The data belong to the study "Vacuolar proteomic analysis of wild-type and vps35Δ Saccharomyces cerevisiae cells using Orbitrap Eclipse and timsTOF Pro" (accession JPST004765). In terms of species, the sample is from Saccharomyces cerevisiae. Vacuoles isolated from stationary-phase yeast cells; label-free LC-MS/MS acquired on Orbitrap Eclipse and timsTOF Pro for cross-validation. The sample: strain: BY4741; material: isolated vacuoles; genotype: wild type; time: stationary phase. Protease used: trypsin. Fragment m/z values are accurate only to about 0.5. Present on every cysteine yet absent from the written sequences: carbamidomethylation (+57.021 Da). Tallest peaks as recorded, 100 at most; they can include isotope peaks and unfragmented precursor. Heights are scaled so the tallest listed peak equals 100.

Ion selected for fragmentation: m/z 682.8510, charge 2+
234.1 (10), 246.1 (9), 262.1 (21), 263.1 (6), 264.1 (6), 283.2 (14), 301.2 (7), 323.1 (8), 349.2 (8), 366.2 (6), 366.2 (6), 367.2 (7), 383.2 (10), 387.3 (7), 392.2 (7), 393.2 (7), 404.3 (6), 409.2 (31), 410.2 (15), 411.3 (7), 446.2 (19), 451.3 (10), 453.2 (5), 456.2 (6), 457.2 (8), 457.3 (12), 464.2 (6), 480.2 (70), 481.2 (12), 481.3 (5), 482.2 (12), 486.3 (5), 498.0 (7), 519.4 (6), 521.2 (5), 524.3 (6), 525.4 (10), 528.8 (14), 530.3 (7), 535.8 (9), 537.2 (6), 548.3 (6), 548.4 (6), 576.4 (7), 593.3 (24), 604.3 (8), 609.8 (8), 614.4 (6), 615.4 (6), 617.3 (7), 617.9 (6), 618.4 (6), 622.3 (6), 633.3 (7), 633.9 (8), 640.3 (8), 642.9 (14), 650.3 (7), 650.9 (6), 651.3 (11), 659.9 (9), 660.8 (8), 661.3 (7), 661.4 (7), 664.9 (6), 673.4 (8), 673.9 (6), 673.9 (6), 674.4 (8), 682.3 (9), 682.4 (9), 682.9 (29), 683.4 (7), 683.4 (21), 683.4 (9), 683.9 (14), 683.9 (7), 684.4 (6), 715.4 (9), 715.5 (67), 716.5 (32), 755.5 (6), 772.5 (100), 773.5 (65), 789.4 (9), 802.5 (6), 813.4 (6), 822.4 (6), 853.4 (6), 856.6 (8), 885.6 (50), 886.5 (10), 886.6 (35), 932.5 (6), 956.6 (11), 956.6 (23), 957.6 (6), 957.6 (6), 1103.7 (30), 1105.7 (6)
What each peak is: [(404.3, "y3 +QTR"), (618.4, "y5 +TL"), (715.5, "y6 +P"), (772.5, "y7 +G"), (885.6, "y8 +L"), (956.6, "y9 +A"), (1103.7, "y10 +F"), (262.1, "b2 +NM[Oxidation]"), (409.2, "b3 +F"), (480.2, "b4 +A"), (593.3, "b5 +L"), (650.3, "b6 +G"), (755.5, "y7-NH3"), (392.2, "b3-NH3"), (576.4, "b5-NH3"), (633.3, "b6-NH3"), (234.1, "a2"), (622.3, "a6"), (481.2, "b4 isotope"), (716.5, "y6 isotope"), (886.5, "y8 isotope"), (957.6, "y9 isotope")]
Candidates, best first:
1) NM[Oxidation]FALGPTLQTR, probability 0.99
PTMs: oxidation on M2; Chemical formula: C59H97N17O18S; Monoisotopic mass: 1363.6918 Da; Mass error: -3.2 ppm; From protein: Endopolyphosphatase (PPN1, Q04119); Residues whose order the peaks leave open: N1-M2, T8-L9, Q10-R12